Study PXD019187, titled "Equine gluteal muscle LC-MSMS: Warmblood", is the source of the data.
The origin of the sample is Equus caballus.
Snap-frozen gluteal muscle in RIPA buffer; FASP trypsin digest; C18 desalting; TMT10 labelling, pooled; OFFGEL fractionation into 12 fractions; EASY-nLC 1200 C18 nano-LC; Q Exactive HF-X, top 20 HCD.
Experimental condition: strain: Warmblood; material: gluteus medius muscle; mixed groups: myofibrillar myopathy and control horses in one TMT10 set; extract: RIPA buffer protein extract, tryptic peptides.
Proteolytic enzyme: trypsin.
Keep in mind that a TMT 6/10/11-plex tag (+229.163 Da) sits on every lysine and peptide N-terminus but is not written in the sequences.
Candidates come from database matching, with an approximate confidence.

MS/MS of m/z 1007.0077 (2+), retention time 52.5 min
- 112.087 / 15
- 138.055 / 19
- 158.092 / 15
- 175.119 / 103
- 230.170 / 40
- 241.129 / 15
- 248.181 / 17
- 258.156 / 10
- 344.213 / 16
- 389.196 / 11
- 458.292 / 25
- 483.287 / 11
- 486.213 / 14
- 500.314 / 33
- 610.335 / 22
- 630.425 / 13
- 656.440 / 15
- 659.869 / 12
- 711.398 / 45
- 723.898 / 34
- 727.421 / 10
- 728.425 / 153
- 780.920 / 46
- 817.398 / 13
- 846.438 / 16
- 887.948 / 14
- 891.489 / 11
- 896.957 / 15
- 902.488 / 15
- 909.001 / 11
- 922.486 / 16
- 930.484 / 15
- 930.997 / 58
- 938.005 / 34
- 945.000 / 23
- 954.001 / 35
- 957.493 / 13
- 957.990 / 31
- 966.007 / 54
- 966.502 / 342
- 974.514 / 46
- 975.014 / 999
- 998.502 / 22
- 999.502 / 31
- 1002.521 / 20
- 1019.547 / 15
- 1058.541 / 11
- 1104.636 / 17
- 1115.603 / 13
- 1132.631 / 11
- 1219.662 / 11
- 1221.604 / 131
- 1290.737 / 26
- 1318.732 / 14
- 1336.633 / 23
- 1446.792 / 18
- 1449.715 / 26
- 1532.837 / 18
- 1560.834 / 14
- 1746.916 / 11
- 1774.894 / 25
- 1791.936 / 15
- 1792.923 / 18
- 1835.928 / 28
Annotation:
m/z 175.119: y1
m/z 344.213: b1
m/z 500.314: b2
m/z 728.425: b4
m/z 891.489: b5
m/z 1019.547: b6
m/z 1132.631: b7
m/z 1219.662: b8
m/z 610.335: b8²⁺
m/z 1318.732: b9
m/z 659.869: b9²⁺
m/z 1446.792: b10
m/z 723.898: b10²⁺
m/z 1560.834: b11
m/z 780.920: b11²⁺
m/z 846.438: b12²⁺
m/z 158.092: y1-NH3
m/z 258.156: y2-CH4SO
m/z 389.196: y3-CH4SO
m/z 817.398: y7-CH4SO
m/z 930.484: y8-CH4SO
m/z 1058.541: y9-CH4SO
m/z 1221.604: y10-CH4SO
m/z 1336.633: y11-CH4SO
m/z 1449.715: y12-CH4SO
m/z 483.287: b2-NH3
m/z 711.398: b4-NH3
m/z 1002.521: b6-NH3
m/z 1115.603: b7-NH3
m/z 1774.894: b13-CH4SO
m/z 1104.636: a7
m/z 1290.737: a9
m/z 1532.837: a11
m/z 975.014: precursor-CH4SO²⁺
m/z 998.502: precursor-NH3²⁺
m/z 112.087: Imm-R-NH3
m/z 230.170: tag ion
Match: NRLDYQISVQNMM(ox)R, leaning; else NRLDYQISVQNM(ox)MR, doubtful
Positional isomers that this scan does not fully resolve.
Measured neutral mass: 2012.001 Da